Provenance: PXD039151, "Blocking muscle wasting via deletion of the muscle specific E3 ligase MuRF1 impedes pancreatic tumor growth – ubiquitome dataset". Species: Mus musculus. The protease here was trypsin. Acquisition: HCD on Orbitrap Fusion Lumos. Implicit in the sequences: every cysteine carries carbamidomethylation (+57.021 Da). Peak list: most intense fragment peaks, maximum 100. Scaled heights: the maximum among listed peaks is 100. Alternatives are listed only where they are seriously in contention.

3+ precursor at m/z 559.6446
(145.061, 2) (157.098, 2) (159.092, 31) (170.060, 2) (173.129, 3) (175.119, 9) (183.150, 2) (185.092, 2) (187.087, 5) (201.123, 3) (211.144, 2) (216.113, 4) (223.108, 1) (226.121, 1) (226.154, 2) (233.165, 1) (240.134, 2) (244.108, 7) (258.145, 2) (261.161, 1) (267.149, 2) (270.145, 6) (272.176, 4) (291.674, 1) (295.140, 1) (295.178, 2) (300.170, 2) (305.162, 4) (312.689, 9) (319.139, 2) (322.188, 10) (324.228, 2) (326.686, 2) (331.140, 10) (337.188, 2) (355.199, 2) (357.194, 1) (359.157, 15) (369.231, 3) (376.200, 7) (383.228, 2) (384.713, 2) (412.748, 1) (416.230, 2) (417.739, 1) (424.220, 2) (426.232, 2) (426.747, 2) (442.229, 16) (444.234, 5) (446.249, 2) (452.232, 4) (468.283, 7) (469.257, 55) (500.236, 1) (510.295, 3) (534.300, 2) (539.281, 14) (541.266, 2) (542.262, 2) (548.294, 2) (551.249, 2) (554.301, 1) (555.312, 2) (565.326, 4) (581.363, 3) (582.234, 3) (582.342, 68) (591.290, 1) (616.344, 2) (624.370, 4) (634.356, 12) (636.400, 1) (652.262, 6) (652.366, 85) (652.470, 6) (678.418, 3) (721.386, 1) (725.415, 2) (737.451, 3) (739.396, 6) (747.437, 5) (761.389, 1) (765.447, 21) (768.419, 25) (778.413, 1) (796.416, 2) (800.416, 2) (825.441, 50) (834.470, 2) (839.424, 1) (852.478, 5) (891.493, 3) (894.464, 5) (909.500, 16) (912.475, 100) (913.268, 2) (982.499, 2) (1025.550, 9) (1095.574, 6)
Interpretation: SPKEPLISGWLFFR
Estimated confidence: confident
Close rivals: none in contention
Theoretical neutral mass: 1675.9086 Da | Precursor error: +2.0 ppm | Cleavages seen: 12 of 13 | From protein: Sarcoplasmic/endoplasmic reticulum calcium ATPase 1 (Atp2a1, Q8R429) | Taxon: Mus musculus | Precursor neutral mass: 1675.912 Da | Residues whose order the peaks leave open: S1-P2
Fragment annotation: 145.061 int SG | 157.098 b3^2+ | 159.092 W immonium | 173.129 int IS-CO | 175.119 y1 | 183.150 int PL-CO | 185.092 b2 | 201.123 int IS | 211.144 int PL | 216.113 int GW-CO | 226.154 int PK | 233.165 int LF-CO | 240.134 int KE-H2O | 244.108 int GW | 258.145 int KE | 261.161 int LF | 270.145 b5^2+ | 272.176 int WL-CO | 291.674 y4^2+ | 295.178 b3-H2O | 300.170 int WL | 305.162 y2-NH3 | 322.188 y2 | 324.228 int PLI | 326.686 b6^2+ | 331.140 int SGW | 337.188 int PKE-H2O | 355.199 int PKE | 357.194 int GWL | 376.200 y5-NH3^2+ | 383.228 b7^2+ | 384.713 y5^2+ | 417.739 b8-H2O^2+ | 424.220 b4-H2O | 426.747 b8^2+ | 442.229 b4 | 446.249 b9-H2O^2+ | 452.232 y3-NH3 | 468.283 int KEPL | 469.257 y3 | 539.281 b5 | 548.294 b10^2+ | 582.342 y4 | 624.370 a6 | 634.356 b6-H2O | 652.366 b6 | 678.418 int PKEPLI | 737.451 a7 | 747.437 b7-H2O | 765.447 b7 | 768.419 y5 | 825.441 y6 | 834.470 b8-H2O | 852.478 b8 | 891.493 b9-H2O | 894.464 y7-H2O | 909.500 b9 | 912.475 y7 | 1025.550 y8 | 1095.574 b10